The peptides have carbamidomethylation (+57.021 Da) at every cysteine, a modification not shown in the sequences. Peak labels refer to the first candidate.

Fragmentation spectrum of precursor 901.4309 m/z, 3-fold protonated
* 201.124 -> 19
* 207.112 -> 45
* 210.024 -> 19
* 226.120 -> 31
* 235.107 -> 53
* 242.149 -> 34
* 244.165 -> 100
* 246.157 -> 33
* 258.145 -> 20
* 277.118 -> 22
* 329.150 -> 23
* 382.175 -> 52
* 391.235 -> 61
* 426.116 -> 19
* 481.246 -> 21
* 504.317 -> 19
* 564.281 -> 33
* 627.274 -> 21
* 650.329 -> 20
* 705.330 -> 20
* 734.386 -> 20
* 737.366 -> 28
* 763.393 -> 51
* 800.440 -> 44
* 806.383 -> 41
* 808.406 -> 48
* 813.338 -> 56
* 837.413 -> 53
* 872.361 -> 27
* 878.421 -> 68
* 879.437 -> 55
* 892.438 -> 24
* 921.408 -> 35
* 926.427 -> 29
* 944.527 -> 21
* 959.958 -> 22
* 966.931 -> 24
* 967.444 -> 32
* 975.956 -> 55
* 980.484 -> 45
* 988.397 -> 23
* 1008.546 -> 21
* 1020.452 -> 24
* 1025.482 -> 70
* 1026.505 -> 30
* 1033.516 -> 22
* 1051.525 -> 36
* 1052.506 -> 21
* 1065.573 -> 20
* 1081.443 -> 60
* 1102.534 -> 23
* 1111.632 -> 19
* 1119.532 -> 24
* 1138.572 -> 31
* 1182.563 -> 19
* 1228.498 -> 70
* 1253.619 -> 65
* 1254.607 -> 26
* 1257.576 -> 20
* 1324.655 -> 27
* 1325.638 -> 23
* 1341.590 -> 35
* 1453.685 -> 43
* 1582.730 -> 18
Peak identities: 244.165 (y2), 391.235 (y3), 504.317 (y4), 763.393 (y7), 878.421 (y8), 1025.482 (y9), 1138.572 (y10), 1253.619 (y11), 1324.655 (y12), 1453.685 (y13), 975.956 (y18²⁺), 235.107 (b2), 382.175 (b3), 481.246 (b4), 967.444 (y18-NH3²⁺), 1102.534 (y21-H2O²⁺), 734.386 (b7-H2O), 207.112 (a2), 258.145 (internal VAS), 627.274 (internal PQTGNE)
Matches: {"SFFVASLPQTGNEADLFDSGDIFPK": "confident, 99%"}
Modifications: none
Chemical formula: C124H180N28O40
Error: -7.5 ppm
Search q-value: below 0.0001
Species: Cricetulus griseus
Residues the ladder does not order: S1-F2, A5-L7, P8-N12, S19-D21, P24-K25

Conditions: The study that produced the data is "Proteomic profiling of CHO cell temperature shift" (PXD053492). Organism(s): Cricetulus griseus. Sample details: strain: CHO-K1 (monoclonal antibody producing); material: cells; medium: SFM-II; treatment: 37 °C (no shift). Digest: trypsin. Recorded with HCD fragmentation (instrument: Orbitrap Eclipse).